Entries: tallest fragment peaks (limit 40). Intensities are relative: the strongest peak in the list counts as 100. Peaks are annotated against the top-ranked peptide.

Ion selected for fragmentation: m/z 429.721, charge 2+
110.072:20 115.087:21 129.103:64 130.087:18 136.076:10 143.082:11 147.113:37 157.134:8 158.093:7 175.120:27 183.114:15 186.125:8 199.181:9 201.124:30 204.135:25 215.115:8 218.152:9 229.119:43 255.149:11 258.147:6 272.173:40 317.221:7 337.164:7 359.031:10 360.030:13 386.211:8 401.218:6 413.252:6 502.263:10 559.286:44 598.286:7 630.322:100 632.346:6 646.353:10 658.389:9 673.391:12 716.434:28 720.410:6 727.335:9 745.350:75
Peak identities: [(158.09, "y1-NH3"), (175.12, "y1"), (201.12, "a2"), (229.12, "b2"), (255.15, "y2-NH3"), (272.17, "y2"), (401.22, "y3"), (502.26, "y4"), (559.29, "y5"), (630.32, "y6"), (727.34, "y7-H2O"), (745.35, "y7")]
Interpretation: LDAGTEPR (almost certain)
Modified residues: none
Elemental formula: C35H59N11O14
Calculated mass: 857.4243 Da
Matched intensity: 50%
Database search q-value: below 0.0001
Taxon: Nitratidesulfovibrio vulgaris
Measured neutral mass: 857.427 Da
Order not shown by the fragments: none

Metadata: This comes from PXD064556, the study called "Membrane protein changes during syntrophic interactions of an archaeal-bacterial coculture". Species listed for the study: Nitratidesulfovibrio vulgaris str. Hildenborough and Methanococcus maripaludis S2. Proteins were proteolysed with trypsin. How were the spectra acquired? On Orbitrap Exploris 480, using HCD.